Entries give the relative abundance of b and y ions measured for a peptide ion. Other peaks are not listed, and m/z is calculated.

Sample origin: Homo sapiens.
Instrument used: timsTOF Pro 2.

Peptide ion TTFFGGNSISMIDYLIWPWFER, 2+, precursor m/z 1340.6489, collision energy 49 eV
m/z 637.309 (I 54)[y4] m/z 734.362 (I 100)[y5] m/z 920.441 (I 100)[y6]
m/z 1424.700 (I 46)[y10] m/z 1534.688 (I 96)[b14]

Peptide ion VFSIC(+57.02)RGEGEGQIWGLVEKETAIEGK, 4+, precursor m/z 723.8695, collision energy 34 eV
m/z 247.144 (I 27)[b2] m/z 333.177 (I 77)[y3] m/z 334.176 (I 20)[b3]
m/z 438.245 (I 100)[y8^2] m/z 446.261 (I 8)[y4] m/z 447.260 (I 11)[b4]
m/z 502.767 (I 90)[y9^2] m/z 517.298 (I 19)[y5] m/z 552.301 (I 40)[y10^2]
m/z 596.774 (I 40)[b11^2] m/z 608.843 (I 9)[y11^2] m/z 618.346 (I 43)[y6]
m/z 637.354 (I 44)[y12^2] m/z 717.346 (I 63)[b13^2] m/z 730.393 (I 19)[y13^2]
m/z 786.935 (I 39)[y14^2] m/z 875.483 (I 8)[y8] m/z 949.456 (I 8)[b8]
m/z 1004.526 (I 42)[y9] m/z 1103.594 (I 74)[y10] m/z 1143.590 (I 19)[y21^2]
m/z 1188.586 (I 27)[b21^2] m/z 1192.542 (I 19)[b11] m/z 1223.605 (I 20)[y22^2]
m/z 1224.105 (I 39)[b22^2] m/z 1273.700 (I 18)[y12] m/z 1459.779 (I 9)[y13]

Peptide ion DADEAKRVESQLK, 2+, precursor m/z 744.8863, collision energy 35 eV
m/z 302.098 (I 100)[b3] m/z 475.287 (I 47)[y4] m/z 502.178 (I 24)[b5]
m/z 703.398 (I 25)[y6] m/z 859.500 (I 11)[y7] m/z 885.442 (I 24)[b8]
m/z 987.595 (I 16)[y8] m/z 1014.485 (I 24)[b9] m/z 1229.576 (I 12)[b11]
m/z 1342.660 (I 35)[b12]

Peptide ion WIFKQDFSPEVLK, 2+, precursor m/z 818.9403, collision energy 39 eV
m/z 260.197 (I 43)[y2] m/z 300.171 (I 67)[b2] m/z 447.239 (I 85)[b3]
m/z 585.361 (I 100)[y5] m/z 818.420 (I 63)[b6] m/z 819.461 (I 78)[y7]
m/z 1062.547 (I 24)[y9] m/z 1337.710 (I 85)[y11] m/z 1377.684 (I 50)[b11]

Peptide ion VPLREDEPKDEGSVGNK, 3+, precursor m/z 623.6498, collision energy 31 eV
m/z 318.177 (I 38)[y3] m/z 466.314 (I 19)[b4] m/z 467.235 (I 52)[y9^2]
m/z 515.762 (I 100)[y10^2] m/z 590.304 (I 10)[b10^2] m/z 595.356 (I 9)[b5]
m/z 654.825 (I 35)[b11^2] m/z 690.342 (I 33)[y7] m/z 710.383 (I 32)[b6]
m/z 726.852 (I 56)[b13^2] m/z 805.369 (I 10)[y8] m/z 839.426 (I 26)[b7]
m/z 885.437 (I 52)[y16^2] m/z 933.464 (I 20)[y9] m/z 1030.516 (I 9)[y10]
m/z 1064.573 (I 9)[b9] m/z 1179.600 (I 8)[b10]

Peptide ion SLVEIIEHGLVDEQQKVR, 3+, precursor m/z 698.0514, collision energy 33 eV
m/z 201.123 (I 75)[b2] m/z 394.225 (I 27)[y6^2] m/z 402.282 (I 12)[y3]
m/z 429.234 (I 25)[b4] m/z 489.766 (I 23)[b9^2] m/z 501.272 (I 34)[y8^2]
m/z 530.341 (I 26)[y4] m/z 542.318 (I 76)[b5] m/z 557.814 (I 78)[y9^2]
m/z 586.325 (I 44)[y10^2] m/z 654.855 (I 63)[y11^2] m/z 655.403 (I 64)[b6]
m/z 719.376 (I 80)[y12^2] m/z 775.918 (I 37)[y13^2] m/z 784.445 (I 13)[b7]
m/z 787.442 (I 22)[y6] m/z 832.460 (I 47)[y14^2] m/z 896.981 (I 81)[y15^2]
m/z 902.469 (I 30)[y7] m/z 921.504 (I 43)[b8] m/z 946.515 (I 100)[y16^2]
m/z 978.525 (I 11)[b9] m/z 1001.537 (I 76)[y8] m/z 1171.643 (I 11)[y10]
m/z 1308.702 (I 13)[y11] m/z 1437.745 (I 34)[y12]

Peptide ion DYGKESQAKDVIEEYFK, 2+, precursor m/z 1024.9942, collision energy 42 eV
m/z 294.181 (I 30)[y2] m/z 457.245 (I 100)[y3] m/z 586.287 (I 29)[y4]
m/z 593.257 (I 63)[b5] m/z 879.384 (I 38)[b8]

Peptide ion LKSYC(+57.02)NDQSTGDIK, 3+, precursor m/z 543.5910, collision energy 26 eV
m/z 432.245 (I 31)[y4] m/z 533.293 (I 42)[y5] m/z 548.740 (I 43)[b9^2]
m/z 620.325 (I 100)[y6] m/z 863.411 (I 34)[y8] m/z 1009.441 (I 15)[b8]